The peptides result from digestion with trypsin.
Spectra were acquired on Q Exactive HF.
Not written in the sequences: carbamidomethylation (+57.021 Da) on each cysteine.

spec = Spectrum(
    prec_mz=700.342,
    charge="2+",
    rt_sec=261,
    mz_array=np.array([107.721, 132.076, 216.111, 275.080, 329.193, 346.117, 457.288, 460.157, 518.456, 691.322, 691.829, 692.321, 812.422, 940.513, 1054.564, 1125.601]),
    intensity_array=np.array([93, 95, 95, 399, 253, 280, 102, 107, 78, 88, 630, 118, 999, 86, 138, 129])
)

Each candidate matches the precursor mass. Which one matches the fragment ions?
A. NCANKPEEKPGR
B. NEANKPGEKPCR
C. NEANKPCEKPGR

(A)
Count the b and y ions that match: 9 for A, 0 for B and 2 for C.

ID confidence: 99%
Peaks accounted for:
  812.422 y7
  691.829 precursor-NH3(2+)
  275.080 b2
  346.117 b3
  329.193 y3
  1054.564 y9
  1125.601 y10
  460.157 b4
  457.288 y4
  940.513 y8